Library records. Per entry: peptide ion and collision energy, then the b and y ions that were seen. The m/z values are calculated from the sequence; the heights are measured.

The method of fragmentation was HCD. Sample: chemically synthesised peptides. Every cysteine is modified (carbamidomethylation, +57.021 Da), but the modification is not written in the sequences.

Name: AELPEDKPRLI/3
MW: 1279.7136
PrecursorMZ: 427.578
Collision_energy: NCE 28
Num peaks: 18
132.102 1 y1
201.087 20 b2
245.186 1 y2
249.674 1 y4++
313.721 1 y5++
314.171 1 b3
371.235 4 y6++
401.287 1 y3
411.224 1 b4
435.756 3 y7++
484.282 100 y8++
498.340 16 y4
540.824 33 y9++
605.346 5 y10++
626.435 8 y5
741.462 13 y6
870.504 10 y7
967.557 9 y8

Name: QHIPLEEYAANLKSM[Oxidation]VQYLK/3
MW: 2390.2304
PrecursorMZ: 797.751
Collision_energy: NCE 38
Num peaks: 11
147.113 54 y1
260.197 23 y2
266.125 100 b2
379.209 87 b3
423.260 19 y3
551.319 10 y4
797.423 5 y6
847.431 10 b7
884.455 9 y7
1010.494 7 b8
1125.634 6 y9

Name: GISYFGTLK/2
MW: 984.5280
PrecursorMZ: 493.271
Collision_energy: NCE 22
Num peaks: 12
147.113 4 y1
171.113 29 b2
258.145 7 b3
260.197 2 y2
361.245 1 y3
364.703 1 y6++
408.219 9 y7++
418.266 7 y4
565.334 17 y5
568.277 1 b5
728.398 15 y6
815.430 100 y7

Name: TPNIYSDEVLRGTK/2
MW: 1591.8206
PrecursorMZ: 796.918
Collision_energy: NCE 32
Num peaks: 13
147.113 13 y1
199.108 31 b2
313.151 30 b3
426.235 31 b4
461.283 8 y4
697.867 9 y12++
746.394 32 y13++
802.478 20 y7
917.505 11 y8
1004.537 69 y9
1167.600 100 y10
1280.684 22 y11
1394.727 25 y12

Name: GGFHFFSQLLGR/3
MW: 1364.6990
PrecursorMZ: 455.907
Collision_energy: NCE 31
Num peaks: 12
173.116 4 y3++
175.119 15 y1
232.140 35 y2
345.224 100 y3
390.677 4 b7++
399.178 11 b4
458.309 72 y4
546.246 13 b5
586.367 11 y5
693.314 18 b6
780.346 8 b7
908.405 14 b8

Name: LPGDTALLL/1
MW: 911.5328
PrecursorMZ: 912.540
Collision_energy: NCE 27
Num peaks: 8
211.144 3 b2
245.186 1 y2
383.193 9 b4
484.240 7 b5
555.277 47 b6
668.361 100 b7
781.445 66 b8
799.456 23 y8